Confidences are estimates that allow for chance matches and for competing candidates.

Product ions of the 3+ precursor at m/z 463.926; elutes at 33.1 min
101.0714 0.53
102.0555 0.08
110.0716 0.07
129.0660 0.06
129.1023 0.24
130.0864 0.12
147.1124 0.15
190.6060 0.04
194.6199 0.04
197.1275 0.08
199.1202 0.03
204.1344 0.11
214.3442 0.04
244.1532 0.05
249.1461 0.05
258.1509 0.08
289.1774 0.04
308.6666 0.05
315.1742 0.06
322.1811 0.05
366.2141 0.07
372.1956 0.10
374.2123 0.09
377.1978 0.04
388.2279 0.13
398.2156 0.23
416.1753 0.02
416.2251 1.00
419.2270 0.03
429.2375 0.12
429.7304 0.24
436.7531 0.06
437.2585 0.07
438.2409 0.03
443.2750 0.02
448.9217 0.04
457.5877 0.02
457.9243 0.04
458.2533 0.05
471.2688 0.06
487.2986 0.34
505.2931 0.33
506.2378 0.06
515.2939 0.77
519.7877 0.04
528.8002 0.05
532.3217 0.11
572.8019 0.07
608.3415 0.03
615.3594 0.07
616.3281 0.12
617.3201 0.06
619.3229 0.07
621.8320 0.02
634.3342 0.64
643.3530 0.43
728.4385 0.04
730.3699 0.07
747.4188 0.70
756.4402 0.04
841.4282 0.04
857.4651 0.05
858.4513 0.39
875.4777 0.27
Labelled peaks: y_1 (147.11), y_4 (505.29), y_5 (634.33), y_6 (747.42), y_6++ (374.21), y_7 (875.48), y_7++ (438.24), b_3 (315.17), b_4 (416.23), b_5 (515.29), b_5++ (258.15), b_6 (643.35), b_6++ (322.18), b_7 (756.44), b_10++ (572.80), y_1-H2O (129.10), y_1-NH3 (130.09), y_5-H2O (616.33), y_5-H2O++ (308.67), y_7-H2O (857.47), y_7-NH3 (858.45), y_7-H2O++ (429.24), y_7-NH3++ (429.73), b_4-H2O (398.22), b_5-H2O++ (249.15), a_4 (388.23), a_5 (487.30), a_6 (615.36), a_7 (728.44), precursor-H2O+++ (457.92), precursor-NH3+++ (458.25), Q immonium (101.07), E immonium (102.06)
Proposed peptide: RGTTVQLECRVK (prob. 0.99)
Modifications: none
Formula: C57H104N20O18S
Calculated monoisotopic mass: 1388.7558 Da
Share of listed intensity explained: 82%
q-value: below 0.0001
Source protein: Neurofascin (Nfasc, Q810U3)
Position in protein: 535-546
Organism: Mus musculus
Measured neutral mass: 1388.756 Da
Order not shown by the fragments: R1-T3, C9-R10

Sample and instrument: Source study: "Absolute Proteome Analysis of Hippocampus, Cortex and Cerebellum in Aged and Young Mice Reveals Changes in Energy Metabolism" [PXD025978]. This sample is of Mus musculus origin. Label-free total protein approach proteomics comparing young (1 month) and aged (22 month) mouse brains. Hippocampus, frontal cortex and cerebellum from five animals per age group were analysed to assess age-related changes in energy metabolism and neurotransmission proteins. Sample conditions: strain: C57BL/10J; extract: SDS lysate, MED FASP LysC and trypsin digest. The digesting enzyme was trypsin. The peptide ions were fragmented by HCD; the mass spectrometer was Q Exactive HF.